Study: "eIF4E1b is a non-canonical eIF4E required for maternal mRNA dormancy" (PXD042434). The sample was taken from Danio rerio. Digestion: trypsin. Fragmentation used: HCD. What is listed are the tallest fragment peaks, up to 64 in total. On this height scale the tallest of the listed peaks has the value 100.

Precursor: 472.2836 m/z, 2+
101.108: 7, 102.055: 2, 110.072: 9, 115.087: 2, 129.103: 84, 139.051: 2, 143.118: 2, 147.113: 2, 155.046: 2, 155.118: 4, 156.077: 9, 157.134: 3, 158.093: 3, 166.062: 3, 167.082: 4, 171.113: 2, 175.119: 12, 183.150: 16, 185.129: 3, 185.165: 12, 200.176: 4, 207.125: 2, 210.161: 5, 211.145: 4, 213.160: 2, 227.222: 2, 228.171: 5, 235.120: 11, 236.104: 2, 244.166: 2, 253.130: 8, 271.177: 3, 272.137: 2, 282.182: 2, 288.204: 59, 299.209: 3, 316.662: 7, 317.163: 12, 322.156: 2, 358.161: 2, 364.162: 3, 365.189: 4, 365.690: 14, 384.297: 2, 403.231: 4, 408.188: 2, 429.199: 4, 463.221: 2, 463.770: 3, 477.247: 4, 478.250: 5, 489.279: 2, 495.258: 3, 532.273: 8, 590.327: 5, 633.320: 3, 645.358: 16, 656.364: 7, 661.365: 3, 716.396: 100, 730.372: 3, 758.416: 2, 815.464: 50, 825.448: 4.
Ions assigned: y1 = 175.119 | y2 = 288.204 | y3 = 403.231 | y4 = 532.273 | y5 = 645.358 | y6 = 716.396 | y7 = 815.464 | b2 = 228.171 | b3 = 299.209 | b6 = 656.364 | y1-NH3 = 158.093 | y2-NH3 = 271.177 | b2-H2O = 210.161 | b2-NH3 = 211.145 | b3-NH3 = 282.182 | a1 = 101.108 | a2 = 200.176 | precursor-NH3 2+ = 463.770 | internal VA-CO = 143.118 | internal AI-CO = 157.134 | internal VA = 171.113 | internal AI = 185.129 | internal IED = 358.161 | internal AIED = 429.199 | imm(E) = 102.055
Ranking:
- KVAIEDLR (confidence 0.99)
Mods: none
Share of listed intensity explained: 54%
Bond coverage: 7 of 7
Measured neutral mass: 942.553 Da
Stretches of unproven order: none